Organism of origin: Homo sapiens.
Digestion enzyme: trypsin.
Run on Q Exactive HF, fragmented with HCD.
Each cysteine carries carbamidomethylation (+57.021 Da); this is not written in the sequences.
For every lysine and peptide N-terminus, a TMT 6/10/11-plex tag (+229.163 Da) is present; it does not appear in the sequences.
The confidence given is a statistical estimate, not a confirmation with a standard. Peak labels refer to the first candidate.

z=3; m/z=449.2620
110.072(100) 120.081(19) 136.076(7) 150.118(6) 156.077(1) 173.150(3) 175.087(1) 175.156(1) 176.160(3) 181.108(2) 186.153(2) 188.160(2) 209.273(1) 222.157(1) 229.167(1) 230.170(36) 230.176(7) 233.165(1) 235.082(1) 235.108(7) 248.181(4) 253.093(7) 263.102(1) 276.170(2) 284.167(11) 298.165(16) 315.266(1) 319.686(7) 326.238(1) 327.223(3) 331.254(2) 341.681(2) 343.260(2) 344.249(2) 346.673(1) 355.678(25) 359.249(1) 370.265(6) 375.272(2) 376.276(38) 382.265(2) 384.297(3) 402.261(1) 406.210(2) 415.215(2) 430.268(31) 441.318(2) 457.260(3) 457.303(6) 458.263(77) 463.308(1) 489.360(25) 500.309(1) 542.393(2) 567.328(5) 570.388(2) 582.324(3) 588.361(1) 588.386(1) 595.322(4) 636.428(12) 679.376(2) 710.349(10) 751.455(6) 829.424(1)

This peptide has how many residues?
It has 7 residues.

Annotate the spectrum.
376.28: y1+ +K
489.36: y2+ +L
636.43: y3+ +F
751.46: y4+ +D
327.22: b1+ +P
458.26: b2+ +M
595.32: b3+ +H
298.17: b3++
710.35: b4+ +D
355.68: b4++
359.25: y1-NH3+
346.67: b4-H2O++
430.27: a2+
567.33: a3+
235.11: int. DF-CO
253.09: int. HD
263.10: int. DF
110.07: imm H
120.08: imm F
230.17: intact tag

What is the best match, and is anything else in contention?
PMHDFLK (0.99)

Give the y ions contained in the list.
y1, y2, y3 and y4.

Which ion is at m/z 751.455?
The signal at m/z 751.455 is annotated y4+: the last 4 residues (DFLK), charge 1+.